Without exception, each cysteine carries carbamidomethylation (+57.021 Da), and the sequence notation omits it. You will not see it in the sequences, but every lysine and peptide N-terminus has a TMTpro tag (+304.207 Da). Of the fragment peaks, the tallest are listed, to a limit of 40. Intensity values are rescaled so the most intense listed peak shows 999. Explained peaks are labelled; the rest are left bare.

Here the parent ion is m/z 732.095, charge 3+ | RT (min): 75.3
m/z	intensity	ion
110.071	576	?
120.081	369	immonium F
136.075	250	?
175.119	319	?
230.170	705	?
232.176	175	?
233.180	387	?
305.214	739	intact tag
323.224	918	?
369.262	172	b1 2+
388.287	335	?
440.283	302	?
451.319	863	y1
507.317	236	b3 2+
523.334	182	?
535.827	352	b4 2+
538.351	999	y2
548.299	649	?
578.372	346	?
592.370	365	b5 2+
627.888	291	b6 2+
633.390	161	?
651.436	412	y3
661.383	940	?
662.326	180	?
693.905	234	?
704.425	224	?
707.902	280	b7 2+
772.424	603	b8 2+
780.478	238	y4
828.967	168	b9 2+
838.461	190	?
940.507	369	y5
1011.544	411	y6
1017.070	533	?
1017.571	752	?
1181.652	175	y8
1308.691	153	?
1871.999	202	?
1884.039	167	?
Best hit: KFEGIACEISK [0.99]
Chemical formula: C80[13C]21H167N17[15N]6O27S | Calculated monoisotopic mass: 2193.2649 Da | Cleavages seen: 9 of 10 | Taxon: Homo sapiens | Observed mass: 2193.263 Da | Residues the ladder does not order: F2-E3

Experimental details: The sample was prepared from Homo sapiens. Digestion of the proteins employed trypsin. Acquisition details: instrument Orbitrap Exploris 480, fragmentation HCD.